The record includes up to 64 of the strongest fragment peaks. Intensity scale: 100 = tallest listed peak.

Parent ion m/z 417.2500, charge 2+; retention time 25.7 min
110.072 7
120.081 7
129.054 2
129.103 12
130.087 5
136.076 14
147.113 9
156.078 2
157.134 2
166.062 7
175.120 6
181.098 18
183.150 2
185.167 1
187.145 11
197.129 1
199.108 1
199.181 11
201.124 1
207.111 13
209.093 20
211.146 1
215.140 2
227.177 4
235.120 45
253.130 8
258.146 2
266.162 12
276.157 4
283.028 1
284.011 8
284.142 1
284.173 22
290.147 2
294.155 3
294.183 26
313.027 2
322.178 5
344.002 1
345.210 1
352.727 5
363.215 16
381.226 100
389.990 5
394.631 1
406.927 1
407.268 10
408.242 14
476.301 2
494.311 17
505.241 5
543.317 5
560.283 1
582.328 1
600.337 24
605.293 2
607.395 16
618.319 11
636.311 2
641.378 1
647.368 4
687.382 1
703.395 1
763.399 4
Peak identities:
147.113 → y1
284.173 → y2
381.226 → y3
494.311 → y4
607.395 → y5
352.727 → y6^2
687.382 → b6
129.103 → y1-H2O
130.087 → y1-NH3
266.162 → y2-H2O
363.215 → y3-H2O
476.301 → y4-H2O
209.093 → b2-H2O
322.178 → b3-H2O
199.108 → a2
408.242 → parent-H2O^2
183.150 → internal-PL-CO
199.181 → internal-LL-CO
211.146 → internal-PL
227.177 → internal-LL
235.120 → internal-PH
110.072 → immonium H
Proposed peptide: Q[Deamidated]PLLPHK
Match confidence: very high, 99%
Other possibilities: none
PTMs: deamidation on Q1
Calculated mass: 832.4807 Da
Precursor error: +5.7 ppm
Share of listed intensity explained: 59%
Organism: Homo sapiens

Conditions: Sampled organism(s): Homo sapiens. Digestion: trypsin. Fragmentation mode: HCD.